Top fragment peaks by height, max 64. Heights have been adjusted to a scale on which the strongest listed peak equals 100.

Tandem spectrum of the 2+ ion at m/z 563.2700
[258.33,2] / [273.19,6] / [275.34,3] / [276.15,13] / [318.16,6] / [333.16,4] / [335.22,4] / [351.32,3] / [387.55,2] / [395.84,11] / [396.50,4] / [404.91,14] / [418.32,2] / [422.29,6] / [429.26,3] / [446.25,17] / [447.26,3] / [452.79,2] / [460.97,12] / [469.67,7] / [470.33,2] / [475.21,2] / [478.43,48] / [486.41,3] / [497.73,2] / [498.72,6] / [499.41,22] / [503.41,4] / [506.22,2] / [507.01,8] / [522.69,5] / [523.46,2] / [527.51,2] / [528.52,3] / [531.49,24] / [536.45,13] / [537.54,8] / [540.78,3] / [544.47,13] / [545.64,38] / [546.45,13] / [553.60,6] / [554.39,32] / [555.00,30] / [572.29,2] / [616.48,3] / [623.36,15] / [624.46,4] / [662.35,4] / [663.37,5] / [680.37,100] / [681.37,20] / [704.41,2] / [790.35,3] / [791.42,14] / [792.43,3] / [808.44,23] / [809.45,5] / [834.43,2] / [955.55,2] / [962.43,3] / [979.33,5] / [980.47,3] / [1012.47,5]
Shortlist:
* LGFQGSNM[Oxidation]QK | 0.99
Mods: oxidation on M8 | Molecular formula: C47H76N14O16S | Monoisotopic mass: 1124.5284 Da | Share of listed intensity explained: 59% | Backbone bonds with an ion: 8 of 9 | Precursor neutral mass: 1124.525 Da | Stretches of unproven order: Q9-K10
Fragment matches:
275.34,y2
422.29,y3
536.45,y4
623.36,y5
680.37,y6
808.44,y7
404.91,y7++
955.55,y8
478.43,y8++
1012.47,y9
318.16,b3
446.25,b4
503.41,b5
704.41,b7
662.35,y6-H2O
663.37,y6-NH3
790.35,y7-H2O
791.42,y7-NH3
395.84,y7-H2O++
429.26,b4-NH3
572.29,b6-H2O
834.43,b8-NH3
962.43,b9-NH3
418.32,a4
554.39,parent-H2O++
447.26,b4 iso1
624.46,y5 iso1
681.37,y6 iso1
792.43,y7-NH3 iso1
809.45,y7 iso1

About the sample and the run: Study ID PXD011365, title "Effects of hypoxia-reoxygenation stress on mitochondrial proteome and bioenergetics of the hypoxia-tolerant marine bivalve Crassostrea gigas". Species of origin: Magallana gigas. Conditions of this sample: material: gill mitochondria. Enzymatic digestion was performed using trypsin. The spectra were recorded with CID fragmentation. Fragments were measured at unit resolution, so match them within 0.5 m/z.